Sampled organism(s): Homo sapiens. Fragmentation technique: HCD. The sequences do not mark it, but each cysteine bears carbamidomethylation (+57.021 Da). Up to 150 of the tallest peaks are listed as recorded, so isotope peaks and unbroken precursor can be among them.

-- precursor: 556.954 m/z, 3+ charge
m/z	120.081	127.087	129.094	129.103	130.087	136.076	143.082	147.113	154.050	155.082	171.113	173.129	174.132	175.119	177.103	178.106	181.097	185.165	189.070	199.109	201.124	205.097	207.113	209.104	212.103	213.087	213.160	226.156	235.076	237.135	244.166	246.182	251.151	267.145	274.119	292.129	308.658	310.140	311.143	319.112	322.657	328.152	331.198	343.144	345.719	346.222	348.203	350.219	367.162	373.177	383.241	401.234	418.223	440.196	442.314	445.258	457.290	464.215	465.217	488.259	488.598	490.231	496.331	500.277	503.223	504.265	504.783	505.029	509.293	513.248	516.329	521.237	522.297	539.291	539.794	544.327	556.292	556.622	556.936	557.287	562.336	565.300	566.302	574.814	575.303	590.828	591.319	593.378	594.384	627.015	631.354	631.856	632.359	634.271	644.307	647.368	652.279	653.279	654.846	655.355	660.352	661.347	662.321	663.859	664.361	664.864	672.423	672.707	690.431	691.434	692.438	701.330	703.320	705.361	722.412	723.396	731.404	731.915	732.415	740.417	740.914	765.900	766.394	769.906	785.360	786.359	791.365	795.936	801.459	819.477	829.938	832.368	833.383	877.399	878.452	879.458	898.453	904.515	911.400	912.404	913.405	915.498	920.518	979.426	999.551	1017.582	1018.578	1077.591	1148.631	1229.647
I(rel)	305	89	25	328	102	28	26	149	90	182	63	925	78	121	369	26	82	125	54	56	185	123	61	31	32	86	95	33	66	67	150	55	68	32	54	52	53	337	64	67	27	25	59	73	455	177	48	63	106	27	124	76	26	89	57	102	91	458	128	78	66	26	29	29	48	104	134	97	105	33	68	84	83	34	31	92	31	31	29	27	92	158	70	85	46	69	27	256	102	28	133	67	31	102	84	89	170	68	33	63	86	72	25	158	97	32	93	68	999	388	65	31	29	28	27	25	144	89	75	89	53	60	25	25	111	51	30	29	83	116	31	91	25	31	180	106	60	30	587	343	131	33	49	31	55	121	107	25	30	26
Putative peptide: MGPGPPDPTEPPLHVK, 99%
Modifications: none; Chemical formula: C75H117N19O22S; Theoretical neutral mass: 1667.8341 Da; Protein's organism: Homo sapiens
Labelled peaks: 147.113 [y1 +K], 246.182 [y2 +V], 383.241 [y3 +H], 496.331 [y4 +L], 593.378 [y5 +P], 690.431 [y6 +P], 345.719 [y6(2+)], 819.477 [y7 +E], 920.518 [y8 +T], 1017.582 [y9 +P], 509.293 [y9(2+)], 1229.647 [y11 +PD], 663.859 [y12(2+) +P], 189.070 [b2 +MG], 343.144 [b4 +PG], 440.196 [b5 +P], 652.279 [b7 +PD], 979.426 [b10 +PTE], 129.103 [y1-H2O], 130.087 [y1-NH3], 801.459 [y7-H2O], 401.234 [y7-H2O(2+)], 654.846 [y12-H2O(2+)], 634.271 [b7-H2O], 832.368 [b9-H2O], 212.103 [internal GPG], 310.140 [internal PPD], 328.152 [internal PTE], 348.203 [internal PLH], 350.219 [internal LHV], 367.162 [internal GPPD], 445.258 [internal PPLH], 464.215 [internal PGPPD], 544.327 [internal PPLHV], 311.143 [internal PPD isotope], 346.222 [y6(2+) isotope], 465.217 [internal PGPPD isotope], 594.384 [y5 isotope], 653.279 [b7 isotope], 664.361 [y12(2+) isotope], 664.864 [y12(2+) 2nd isotope], 691.434 [y6 isotope], 692.438 [y6 2nd isotope], 1018.578 [y9 isotope]